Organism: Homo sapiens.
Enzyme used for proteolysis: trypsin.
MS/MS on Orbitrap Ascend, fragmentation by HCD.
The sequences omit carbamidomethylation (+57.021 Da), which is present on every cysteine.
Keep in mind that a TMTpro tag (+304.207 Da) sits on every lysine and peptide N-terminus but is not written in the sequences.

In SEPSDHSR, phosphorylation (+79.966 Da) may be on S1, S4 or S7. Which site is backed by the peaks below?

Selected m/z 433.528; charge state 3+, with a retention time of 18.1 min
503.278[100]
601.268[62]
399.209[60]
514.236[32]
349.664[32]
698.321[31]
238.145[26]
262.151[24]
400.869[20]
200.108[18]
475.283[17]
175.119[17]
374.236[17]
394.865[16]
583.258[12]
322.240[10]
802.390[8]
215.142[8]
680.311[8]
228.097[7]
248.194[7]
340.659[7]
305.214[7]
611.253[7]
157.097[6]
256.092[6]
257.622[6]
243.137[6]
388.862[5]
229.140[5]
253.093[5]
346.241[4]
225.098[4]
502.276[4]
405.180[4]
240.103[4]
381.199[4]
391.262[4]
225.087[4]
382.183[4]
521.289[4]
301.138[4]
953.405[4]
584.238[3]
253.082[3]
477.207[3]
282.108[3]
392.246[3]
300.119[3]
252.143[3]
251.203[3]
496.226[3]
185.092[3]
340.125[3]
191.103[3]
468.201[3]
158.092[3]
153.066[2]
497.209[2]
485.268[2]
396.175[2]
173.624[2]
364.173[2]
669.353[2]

Position of the modification: S1. Written out: S[+79.9663]EPSDHSR. Ion evidence (y5^2+ at 301.138, y6^2+ at 349.664 and y5 at 601.268) fits S1, not S4. The signal assigned to y3 at 399.209, y4 at 514.236 and y5 at 601.268 is compatible with S1 and not with S7.

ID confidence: 99%
Fragment assignments: 175.12 (y1), 262.15 (y2), 399.21 (y3), 200.11 (y3^2+), 514.24 (y4), 257.62 (y4^2+), 601.27 (y5), 301.14 (y5^2+), 349.66 (y6^2+), 158.09 (y1-17), 381.20 (y3-18), 382.18 (y3-17), 191.10 (y3-18^2+), 496.23 (y4-18), 497.21 (y4-17), 583.26 (y5-18), 584.24 (y5-17), 340.66 (y6-18^2+), 405.18 (y7-18^2+), 503.28 (b2-98), 802.39 (b5-98), 400.87 (precursor-98^3+), 157.10 (int PS-28), 185.09 (int PS), 225.10 (int HS), 253.09 (int DH), 282.11 (int PSD-18), 300.12 (int PSD), 340.13 (int SDH), 305.21 (tag ion)